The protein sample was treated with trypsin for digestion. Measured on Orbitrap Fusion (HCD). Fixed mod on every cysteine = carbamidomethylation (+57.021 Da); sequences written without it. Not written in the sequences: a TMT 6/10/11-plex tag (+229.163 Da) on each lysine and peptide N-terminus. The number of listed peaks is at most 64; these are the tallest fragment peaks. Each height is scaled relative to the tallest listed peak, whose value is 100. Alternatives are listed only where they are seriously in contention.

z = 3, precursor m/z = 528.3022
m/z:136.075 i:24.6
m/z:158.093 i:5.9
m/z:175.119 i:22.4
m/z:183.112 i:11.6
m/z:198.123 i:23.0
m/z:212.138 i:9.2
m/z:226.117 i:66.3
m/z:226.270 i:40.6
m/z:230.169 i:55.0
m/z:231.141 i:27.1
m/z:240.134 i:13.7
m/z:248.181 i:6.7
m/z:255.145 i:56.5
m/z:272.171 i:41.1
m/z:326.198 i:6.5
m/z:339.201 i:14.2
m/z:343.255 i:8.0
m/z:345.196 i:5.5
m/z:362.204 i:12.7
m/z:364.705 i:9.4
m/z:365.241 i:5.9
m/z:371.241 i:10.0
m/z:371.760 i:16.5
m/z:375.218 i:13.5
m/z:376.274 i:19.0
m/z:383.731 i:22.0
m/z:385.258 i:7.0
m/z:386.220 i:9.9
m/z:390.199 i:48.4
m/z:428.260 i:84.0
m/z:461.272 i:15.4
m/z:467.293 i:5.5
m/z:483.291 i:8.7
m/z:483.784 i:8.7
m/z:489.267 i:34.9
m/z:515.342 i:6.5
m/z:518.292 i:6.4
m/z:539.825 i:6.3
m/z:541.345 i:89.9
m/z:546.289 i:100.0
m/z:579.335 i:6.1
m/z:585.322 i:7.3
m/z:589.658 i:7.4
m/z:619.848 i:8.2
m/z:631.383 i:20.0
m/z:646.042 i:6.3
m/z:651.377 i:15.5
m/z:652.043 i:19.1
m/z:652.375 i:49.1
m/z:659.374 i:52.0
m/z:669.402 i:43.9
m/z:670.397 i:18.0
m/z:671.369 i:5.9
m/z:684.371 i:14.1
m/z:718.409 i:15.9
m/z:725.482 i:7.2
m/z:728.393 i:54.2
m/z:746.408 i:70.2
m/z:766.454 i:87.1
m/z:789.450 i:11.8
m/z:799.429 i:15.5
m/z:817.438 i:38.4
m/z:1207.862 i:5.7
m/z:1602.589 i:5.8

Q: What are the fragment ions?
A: 158.093 y1-NH3; 175.119 y1; 198.123 int PQ-CO; 226.117 int PQ; 230.169 tag ion; 255.145 y2-NH3; 272.171 y2; 339.201 int PQL; 362.204 a1; 371.241 y3; 375.218 y7-NH3^2; 383.731 y7^2; 390.199 b1; 428.260 y4; 461.272 a2; 489.267 b2; 518.292 a3; 541.345 y5; 546.289 b3; 652.375 y6-NH3; 659.374 b4; 669.402 y6; 718.409 a5; 728.393 b5-H2O; 746.408 b5; 766.454 y7; 789.450 a6; 799.429 b6-H2O; 817.438 b6

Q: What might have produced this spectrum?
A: CVGLSAPQLGVPR - secure, 99%

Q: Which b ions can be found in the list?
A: b1, b2, b3, b4, b5 and b6.

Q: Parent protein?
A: Peptide deformylase, mitochondrial (PDF, Q9HBH1), residues 108 to 120.

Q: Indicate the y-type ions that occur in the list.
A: y1, y2, y3, y4, y5, y6 and y7.

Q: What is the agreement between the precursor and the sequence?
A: The mass error is -1.0 ppm, as the calculated m/z is 528.3027.